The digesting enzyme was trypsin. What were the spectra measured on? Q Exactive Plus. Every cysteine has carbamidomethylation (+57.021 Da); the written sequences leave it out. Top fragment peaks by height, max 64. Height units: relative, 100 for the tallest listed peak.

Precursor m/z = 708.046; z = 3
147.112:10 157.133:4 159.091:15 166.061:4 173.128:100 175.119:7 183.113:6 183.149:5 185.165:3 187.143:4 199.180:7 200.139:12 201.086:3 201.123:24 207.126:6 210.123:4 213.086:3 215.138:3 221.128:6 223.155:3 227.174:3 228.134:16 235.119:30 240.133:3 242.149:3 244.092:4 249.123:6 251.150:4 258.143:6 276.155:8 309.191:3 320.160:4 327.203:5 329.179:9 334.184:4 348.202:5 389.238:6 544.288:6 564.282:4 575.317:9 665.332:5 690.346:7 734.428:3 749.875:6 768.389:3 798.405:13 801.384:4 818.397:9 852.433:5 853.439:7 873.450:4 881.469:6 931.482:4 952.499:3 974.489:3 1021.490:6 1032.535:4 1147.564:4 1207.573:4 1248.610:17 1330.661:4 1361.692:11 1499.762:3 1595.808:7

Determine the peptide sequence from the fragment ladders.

The precursor appears at m/z 708.046 with charge 3+; its neutral mass is 2121.116 Da.

y ions read from the C-terminal end; the starting point is water plus a proton (19.018):
y1 147.112: +128.094 = K
y2 276.155: +129.043 = E
y3 389.238: +113.083 = L/I
y4 575.317: +186.079 = W
y5 690.346: +115.029 = D
y6 818.397: +128.051 = Q
y7 931.482: +113.085 = L/I
y8 1032.535: +101.053 = T
y9 1147.564: +115.029 = D
y10 1248.610: +101.046 = T
y11 1361.692: +113.082 = L/I
y13 1595.808: +234.116 = a gap that fits A + Y, or F + S, or H + P (order open)
Final y -> MH+: 526.32 = a stretch that the mass alone does not identify

b ladder as read from the N-terminus, with a proton (1.007) as the base:
b2 201.123: +200.116 = a gap that fits L/I + S, or T + V (order open)
b3 329.179: +128.056 = Q

The complement of y 1595.808 lies 198.14 from b 329.179: perhaps V + V

These singly charged ions give only part of the sequence: <gap 200.116>Q<gap 198.14><gap 234.116>LTDTLQDWLEK. Mass does not tell L from I, so L stands for either.

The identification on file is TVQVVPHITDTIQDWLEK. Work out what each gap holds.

TV weighs 200.116, for the gap of 200.116.
VV weighs 198.137, for the gap of 198.14.
PH weighs 234.112, for the gap of 234.116.
Calculated mass 2121.111 Da; observed 2121.116 Da.

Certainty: 0.99
Ions assigned: 147.112: y1; 276.155: y2; 389.238: y3; 575.317: y4; 690.346: y5; 818.397: y6; 931.482: y7; 1032.535: y8; 1147.564: y9; 1248.610: y10; 1361.692: y11; 749.875: y12²⁺; 1595.808: y13; 798.405: y13²⁺; 201.123: b2; 329.179: b3; 258.143: y2-H2O; 801.384: y6-NH3; 952.499: y16-H2O²⁺; 183.113: b2-H2O; 173.128: a2; 187.143: internal IT-CO; 200.139: internal VQ-CO; 215.138: internal IT; 223.155: internal HI-CO; 228.134: internal VQ; 235.119: internal PH; 242.149: internal IQ; 244.092: internal QD; 251.150: internal HI; 327.203: internal VQV; 334.184: internal VPH; 348.202: internal PHI; 159.091: immonium W